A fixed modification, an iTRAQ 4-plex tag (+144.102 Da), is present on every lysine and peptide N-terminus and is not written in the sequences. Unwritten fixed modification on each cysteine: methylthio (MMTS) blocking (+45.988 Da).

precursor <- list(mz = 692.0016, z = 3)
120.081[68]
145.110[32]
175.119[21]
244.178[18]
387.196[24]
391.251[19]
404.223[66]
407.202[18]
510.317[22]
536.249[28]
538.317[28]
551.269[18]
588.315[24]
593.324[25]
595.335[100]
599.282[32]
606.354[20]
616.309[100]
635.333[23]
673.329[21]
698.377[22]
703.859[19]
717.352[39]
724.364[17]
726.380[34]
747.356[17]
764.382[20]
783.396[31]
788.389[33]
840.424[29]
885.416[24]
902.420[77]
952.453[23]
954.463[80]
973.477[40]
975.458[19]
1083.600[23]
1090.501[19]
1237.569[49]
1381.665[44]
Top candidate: VFFGMGGNFANATPDTQR
Est. probability: 99%
Modifications: only the fixed ones; Formula: C89[13C]3H136N25[15N]O27S; Explained intensity: 69%; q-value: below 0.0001; Taxon: Acidithiobacillus ferrooxidans; Order not fixed by the main ion series: P14-D15, T16-Q17
Peak annotations:
- F immonium, 120.081
- tag ion, 145.110
- y1, 175.119
- b1, 244.178
- y3-17, 387.196
- b2, 391.251
- y3, 404.223
- a3, 510.317
- b3, 538.317
- b4, 595.335
- y5-17, 599.282
- y5, 616.309
- a5, 698.377
- y6, 717.352
- b5, 726.380
- b6, 783.396
- y7, 788.389
- b7, 840.424
- y8-17, 885.416
- y8, 902.420
- b8, 954.463
- y9, 973.477

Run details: Source species: Acidithiobacillus ferrooxidans ATCC 53993. The sample was digested using trypsin. Recorded on TripleTOF 5600.